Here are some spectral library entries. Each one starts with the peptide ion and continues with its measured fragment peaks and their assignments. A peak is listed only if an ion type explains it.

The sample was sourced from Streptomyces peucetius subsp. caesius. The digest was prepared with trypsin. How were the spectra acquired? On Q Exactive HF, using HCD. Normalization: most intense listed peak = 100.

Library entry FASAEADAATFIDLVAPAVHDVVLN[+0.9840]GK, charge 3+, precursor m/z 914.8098
191.118:40.8 = a2+
201.088:13.9 = int. AE
204.135:22.5 = y2+
219.113:45.3 = b2+
229.118:8.7 = int. ID
249.124:9.3 = int. TF
258.108:6.7 = int. ADA
272.125:7.1 = int. AEA
288.131:23.2 = b3-H2O+
306.145:22.7 = b3+
319.161:11.8 = y3+
376.186:16.6 = int. FID
432.246:11.9 = y4+
477.237:12.6 = int. TFID
488.214:22.3 = b5-H2O+
506.226:12.6 = b5+
520.254:7.9 = int. PAVHD
531.317:9.6 = y5+
559.248:10.8 = b6-H2O+
575.317:22.6 = y11++
577.259:7.2 = b6+
610.831:13.7 = y12++
619.318:20.4 = int. PAVHDV
630.381:11.5 = y6+
745.411:10.5 = y7+
882.470:21.9 = y8+
917.399:7.5 = b10-H2O+
981.538:6.5 = y9+
1017.551:17.2 = y20-NH3++
1052.578:8.8 = y10+
1131.609:10.2 = y11-H2O+
1149.629:100.0 = y11+
1220.664:66.2 = y12+
1319.734:30.0 = y13+
1432.808:9.3 = y14+
1547.861:21.7 = y15+
1660.926:11.3 = y16+
Probability: 99%

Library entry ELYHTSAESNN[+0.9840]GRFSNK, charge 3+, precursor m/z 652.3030
136.076:59.4 = immonium Y
147.113:20.2 = y1+
215.139:100.0 = a2+
225.124:9.8 = b2-H2O+
239.114:34.1 = int. HT
243.134:30.4 = b2+
273.135:30.2 = int. YH-CO
288.120:13.5 = int. SAE
301.130:69.5 = int. YH
354.693:61.5 = y6++
402.178:12.0 = int. YHT
412.210:17.6 = y7++
517.238:18.8 = y14+++
525.248:22.3 = b4-H2O+
543.257:14.5 = b4+
646.301:18.2 = parent-H2O+++
656.300:20.5 = y12++
691.359:16.7 = y6-NH3+
706.821:29.1 = y13++
708.375:68.0 = y6+
713.330:22.5 = b6-H2O+
766.350:34.5 = y14-H2O++
775.343:16.1 = y14++
784.358:25.9 = b7-H2O+
806.383:15.9 = y7-NH3+
823.409:49.3 = y7+
848.359:17.6 = y15-NH3++
913.405:16.5 = b8-H2O+
937.432:16.2 = y8+
1007.449:15.3 = y9-NH3+
1024.484:36.1 = y9+
1412.646:13.3 = y13+
Probability: 99%

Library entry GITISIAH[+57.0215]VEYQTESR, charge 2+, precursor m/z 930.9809
136.076:6.1 = immonium Y
143.118:29.9 = a2+
171.113:27.6 = b2+
175.119:19.2 = y1+
187.144:16.1 = int. IT-CO
201.124:7.7 = int. IS
215.138:8.2 = int. IT
245.124:6.4 = y2-NH3+
254.150:45.6 = b3-H2O+
262.151:47.2 = y2+
266.125:15.5 = int. AH[+57.0215]
266.160:5.2 = int. H[+57.0215]V-CO
272.160:61.0 = b3+
284.161:10.3 = int. TIS-H2O
294.156:10.0 = int. H[+57.0215]V
302.172:12.3 = int. TIS
365.194:5.4 = int. AH[+57.0215]V
367.234:18.4 = b4-H2O+
385.245:8.5 = b4+
391.194:5.9 = y3+
454.267:22.7 = b5-H2O+
472.277:13.0 = b5+
492.243:10.0 = y4+
567.353:5.3 = b6-H2O+
603.279:25.0 = y9++
620.298:8.0 = y5+
638.800:20.3 = y10++
695.341:6.7 = y11++
738.858:20.7 = y12++
783.365:32.1 = y6+
795.405:8.1 = y13++
795.900:9.0 = y13++ isotope
845.922:11.0 = y14++
850.480:19.3 = b8+
912.406:59.0 = y7+
921.963:6.6 = parent-H2O++
949.550:16.6 = b9+
1011.476:77.8 = y8+
1078.583:8.4 = b10+
1188.536:6.2 = y9-NH3+
1205.556:100.0 = y9+
1241.640:5.2 = b11+
1276.595:98.6 = y10+
1389.675:22.1 = y11+
1476.712:60.0 = y12+
1589.786:8.4 = y13+
Probability: 90%